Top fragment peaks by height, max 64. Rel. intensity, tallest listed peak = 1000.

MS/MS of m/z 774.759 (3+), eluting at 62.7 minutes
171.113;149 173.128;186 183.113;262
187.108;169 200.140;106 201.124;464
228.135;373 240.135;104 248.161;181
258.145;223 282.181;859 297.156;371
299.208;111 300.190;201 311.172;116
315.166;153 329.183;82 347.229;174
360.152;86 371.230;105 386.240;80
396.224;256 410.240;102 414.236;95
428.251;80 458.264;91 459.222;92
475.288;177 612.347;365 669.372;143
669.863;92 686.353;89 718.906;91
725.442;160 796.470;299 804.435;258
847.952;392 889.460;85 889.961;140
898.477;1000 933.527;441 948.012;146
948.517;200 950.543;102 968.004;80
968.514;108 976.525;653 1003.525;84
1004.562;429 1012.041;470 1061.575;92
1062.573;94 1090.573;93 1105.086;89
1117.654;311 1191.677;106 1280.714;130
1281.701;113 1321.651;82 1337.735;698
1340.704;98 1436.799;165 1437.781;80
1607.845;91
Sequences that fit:
- ISVAGVTSGNVGYLAHAIHQVTK 0.99
Formula: C103H168N30O31
Explained intensity: 83%
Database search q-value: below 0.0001
Precursor neutral mass: 2321.255 Da
Order not shown by the fragments: G9-N10, A17-I18, T22-K23
Annotated peaks: 898.477: y17²⁺ | 282.181: b3-H2O | 1337.735: y12 | 976.525: y19²⁺ | 1012.041: y20²⁺ | 201.124: b2 | 933.527: y8 | 1004.562: y9 | 847.952: y16²⁺ | 228.135: internal QV | 612.347: y5 | 1117.654: y10 | 796.470: y7 | 183.113: b2-H2O | 804.435: y15²⁺ | 258.145: internal SVA | 300.190: b3 | 948.517: y18²⁺ iso1 | 173.128: a2 | 248.161: y2 | 475.288: y4 | 347.229: y3 | 187.108: internal SV | 1436.799: y13 | 315.166: internal SVAG | 171.113: internal VA | 948.012: y18²⁺ | 669.372: y12²⁺ | 889.961: y17-NH3²⁺ | 1280.714: y11 | 311.172: internal QVT-H2O | 968.514: b11-NH3 | 200.140: internal QV-CO | 371.230: b4 | 240.135: internal SVA-H2O | 410.240: b5-H2O | 1061.575: y21²⁺ | 718.906: y13²⁺ | 458.264: y4-NH3 | 1105.086: y22²⁺ | 360.152: internal TSGN | 1003.525: y20-NH3²⁺ | 329.183: internal QVT | 968.004: y19-NH3²⁺ | 428.251: b5

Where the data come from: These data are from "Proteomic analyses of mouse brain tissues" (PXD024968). The sample under study is from Mus musculus. The enzyme used for digestion was trypsin. Acquisition: HCD on Q Exactive HF.